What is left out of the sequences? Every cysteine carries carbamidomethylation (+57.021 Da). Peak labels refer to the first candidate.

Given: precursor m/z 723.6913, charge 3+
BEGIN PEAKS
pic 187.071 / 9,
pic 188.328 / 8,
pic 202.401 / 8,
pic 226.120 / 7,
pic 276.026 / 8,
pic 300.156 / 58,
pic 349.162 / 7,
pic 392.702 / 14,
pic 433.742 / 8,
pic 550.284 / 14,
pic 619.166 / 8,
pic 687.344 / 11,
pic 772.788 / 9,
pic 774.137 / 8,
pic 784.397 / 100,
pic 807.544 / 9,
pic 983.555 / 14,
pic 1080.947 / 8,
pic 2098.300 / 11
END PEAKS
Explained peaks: 550.284 [y6]; 687.344 [y7 +H]; 784.397 [y8 +P]; 392.702 [y8^2]; 187.071 [b2 +DA]; 300.156 [b3 +L]
What it could be:
- DALIKWTNDDNVPHSATSGK | fairly confident
Elemental formula: C93H145N27O33 | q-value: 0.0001 | Protein's organism: Nitrososphaera viennensis | Measured neutral mass: 2168.052 Da

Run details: Species: Nitrososphaera viennensis EN76. The sample: strain: EN76; material: cells; treatment: copper limitation (TETA chelator); time: 13 days; extract: TRIzol protein extract. Proteolytic enzyme: trypsin. Run on Q Exactive Plus. Processing: isotope clusters collapsed and converted to charge 1; other peaks left as measured.